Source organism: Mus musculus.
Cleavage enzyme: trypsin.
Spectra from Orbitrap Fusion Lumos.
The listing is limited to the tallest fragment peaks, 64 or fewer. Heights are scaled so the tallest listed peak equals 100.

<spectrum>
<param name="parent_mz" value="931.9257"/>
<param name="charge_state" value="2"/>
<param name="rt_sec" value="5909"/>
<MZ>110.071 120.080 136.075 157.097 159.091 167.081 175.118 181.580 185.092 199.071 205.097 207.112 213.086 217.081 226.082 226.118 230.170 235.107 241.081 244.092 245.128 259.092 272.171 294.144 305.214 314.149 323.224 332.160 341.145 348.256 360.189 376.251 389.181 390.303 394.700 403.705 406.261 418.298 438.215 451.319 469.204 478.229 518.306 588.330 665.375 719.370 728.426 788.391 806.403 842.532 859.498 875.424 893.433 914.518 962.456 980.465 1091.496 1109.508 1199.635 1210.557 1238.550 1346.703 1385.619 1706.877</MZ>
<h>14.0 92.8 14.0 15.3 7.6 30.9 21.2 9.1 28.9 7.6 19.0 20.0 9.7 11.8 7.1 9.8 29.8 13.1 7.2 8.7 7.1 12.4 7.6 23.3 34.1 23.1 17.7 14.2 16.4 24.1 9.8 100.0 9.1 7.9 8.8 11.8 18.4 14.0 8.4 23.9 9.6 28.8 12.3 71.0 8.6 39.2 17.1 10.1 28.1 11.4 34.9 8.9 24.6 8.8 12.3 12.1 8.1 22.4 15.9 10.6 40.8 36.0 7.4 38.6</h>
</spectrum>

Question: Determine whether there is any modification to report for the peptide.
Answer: Yes, modified as follows: a TMTpro tag on the N-terminus.

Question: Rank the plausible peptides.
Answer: (tmtpro)-APDMSSSEEFPSFGA (very strong)

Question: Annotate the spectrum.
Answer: 294.14 [y3] | 478.23 [y5] | 376.25 [b1] | 588.33 [b3] | 719.37 [b4] | 806.40 [b5] | 893.43 [b6] | 980.47 [b7] | 1109.51 [b8] | 1238.55 [b9] | 1385.62 [b10] | 788.39 [b5-H2O] | 875.42 [b6-H2O] | 962.46 [b7-H2O] | 1091.50 [b8-H2O] | 348.26 [a1] | 1210.56 [a9] | 157.10 [int PS-CO] | 167.08 [int PS-H2O] | 185.09 [int PS] | 199.07 [int SE-H2O] | 205.10 [int FG] | 207.11 [int SF-CO] | 213.09 [int PD] | 217.08 [int SE] | 235.11 [int SF] | 241.08 [int EE-H2O] | 245.13 [int FP] | 259.09 [int EE] | 314.15 [int FPS-H2O] | 332.16 [int FPS] | 389.18 [int PSFG] | 120.08 [immonium F] | 305.21 [cleaved tag]

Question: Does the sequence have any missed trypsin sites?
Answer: Zero.

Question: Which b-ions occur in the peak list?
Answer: b1, b3, b4, b5, b6, b7, b8, b9 and b10.

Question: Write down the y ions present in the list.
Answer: y3 and y5.

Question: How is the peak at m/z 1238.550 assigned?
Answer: The peak at m/z 1238.550 belongs to b9, i.e. the first 9 residues (APDMSSSEE), charge 1+.